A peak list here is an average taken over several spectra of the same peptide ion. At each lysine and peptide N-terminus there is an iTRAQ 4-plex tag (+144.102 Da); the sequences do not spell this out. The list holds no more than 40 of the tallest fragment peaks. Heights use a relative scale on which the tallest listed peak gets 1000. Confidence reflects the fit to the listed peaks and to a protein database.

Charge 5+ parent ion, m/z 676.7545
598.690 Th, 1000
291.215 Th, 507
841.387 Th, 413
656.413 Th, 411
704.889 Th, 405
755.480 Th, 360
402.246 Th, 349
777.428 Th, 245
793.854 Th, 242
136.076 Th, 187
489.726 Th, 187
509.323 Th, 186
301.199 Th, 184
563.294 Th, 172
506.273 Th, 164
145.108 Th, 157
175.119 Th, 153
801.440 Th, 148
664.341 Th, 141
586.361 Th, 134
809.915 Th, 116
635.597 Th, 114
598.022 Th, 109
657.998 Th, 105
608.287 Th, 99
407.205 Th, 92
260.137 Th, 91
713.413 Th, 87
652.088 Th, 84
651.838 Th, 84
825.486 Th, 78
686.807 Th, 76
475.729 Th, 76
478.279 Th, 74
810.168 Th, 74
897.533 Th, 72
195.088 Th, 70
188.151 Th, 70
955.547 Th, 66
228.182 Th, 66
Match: DFVGYDHAGHEVDLKPFKDIFDNIR (99%)
Mods: only the fixed ones; Formula: C147[13C]9H231N38[15N]3O43; Backbone bonds with an ion: 13 of 24; Protein match: Adenosine deaminase (ADA, Q8IJA9); Location: 197-221; Order not fixed by the main ion series: Y5-D6, A8-E11, V12-D13, L14-K15, P16-D19, F21-D22, N23-I24
Fragment assignments: [(175.119, "y1"), (402.246, "y3"), (664.341, "y5"), (777.428, "y6"), (704.889, "y10²⁺"), (897.533, "y12²⁺"), (598.690, "y12³⁺"), (801.440, "y18³⁺"), (260.137, "b1"), (407.205, "b2"), (506.273, "b3"), (563.294, "b4"), (841.387, "b6"), (489.726, "b7²⁺"), (686.807, "b11²⁺"), (793.854, "b13²⁺"), (657.998, "b15³⁺"), (478.279, "a3"), (195.088, "internal GH"), (136.076, "imm Y"), (145.108, "whole tag")]

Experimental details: Sample source (organism): Plasmodium falciparum. The experiment used HCD for fragmentation.